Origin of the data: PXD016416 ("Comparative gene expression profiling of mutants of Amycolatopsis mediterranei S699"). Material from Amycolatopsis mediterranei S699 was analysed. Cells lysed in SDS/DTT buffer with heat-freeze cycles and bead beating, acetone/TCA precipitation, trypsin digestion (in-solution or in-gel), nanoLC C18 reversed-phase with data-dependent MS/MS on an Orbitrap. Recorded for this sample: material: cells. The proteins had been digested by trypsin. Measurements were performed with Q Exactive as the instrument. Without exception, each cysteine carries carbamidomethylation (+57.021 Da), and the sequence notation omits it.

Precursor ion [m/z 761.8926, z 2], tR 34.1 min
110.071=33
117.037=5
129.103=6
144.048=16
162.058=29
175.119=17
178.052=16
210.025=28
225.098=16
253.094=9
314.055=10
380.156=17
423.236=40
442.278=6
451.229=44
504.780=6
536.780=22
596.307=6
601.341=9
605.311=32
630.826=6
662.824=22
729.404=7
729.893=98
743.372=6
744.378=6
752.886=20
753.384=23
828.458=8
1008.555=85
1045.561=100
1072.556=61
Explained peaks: 175.119 y1 | 601.341 y7 | 729.404 y8 | 1072.556 y11 | 536.780 y11++ | 605.311 y12++ | 662.824 y13++ | 451.229 b4 | 1008.555 y11-CH4SO | 504.780 y11-CH4SO++ | 630.826 y13-CH4SO++ | 423.236 a4 | 729.893 p-CH4SO++ | 752.886 p-H2O++ | 753.384 p-NH3++ | 110.071 imm. H
ID: VVDHPM[Oxidation]VQGAAGVAR
Confidence: 99%
PTMs: oxidation on M6 | Bond coverage: 6 of 14 | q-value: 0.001 | Protein match: YtxH domain-containing protein (RAM_33780, A0A9R0P2V8) | Organism: Amycolatopsis mediterranei | Precursor neutral mass: 1521.771 Da